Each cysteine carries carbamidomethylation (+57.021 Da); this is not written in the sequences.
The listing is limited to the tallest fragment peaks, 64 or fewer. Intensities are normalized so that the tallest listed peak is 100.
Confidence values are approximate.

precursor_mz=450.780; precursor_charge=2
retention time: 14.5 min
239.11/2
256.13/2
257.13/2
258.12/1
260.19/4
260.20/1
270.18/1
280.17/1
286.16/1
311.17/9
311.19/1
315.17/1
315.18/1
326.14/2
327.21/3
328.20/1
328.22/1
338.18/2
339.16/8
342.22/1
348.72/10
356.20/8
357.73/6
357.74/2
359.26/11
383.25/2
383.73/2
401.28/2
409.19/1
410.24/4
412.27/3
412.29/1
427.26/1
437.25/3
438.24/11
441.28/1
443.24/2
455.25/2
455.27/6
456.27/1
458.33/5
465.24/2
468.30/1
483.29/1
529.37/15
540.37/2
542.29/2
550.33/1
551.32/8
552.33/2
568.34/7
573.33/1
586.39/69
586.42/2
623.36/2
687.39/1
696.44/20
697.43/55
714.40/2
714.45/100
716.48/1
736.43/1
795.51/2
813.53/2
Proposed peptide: SVQGAVVLK
Conf.: near certain
Chemical formula: C40H73N11O12; Monoisotopic mass: 899.5440 Da; Matched intensity: 64%; Cleavages seen: 7 of 8; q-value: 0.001; Measured neutral mass: 899.545 Da
Marked peaks: y2 at 260.19, y3 at 359.26, y4 at 458.33, y5 at 529.37, y6 at 586.39, y7 at 714.45, y7++ at 357.73, y8 at 813.53, b3 at 315.17, b6 at 542.29, y7-NH3 at 697.43, b7-H2O at 623.36, b8-H2O at 736.43, internal GAVV at 327.21

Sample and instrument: Species listed for the study: Pichia kudriavzevii and Pichia kluyveri. Protein cleavage by trypsin. The instrument was timsTOF Pro.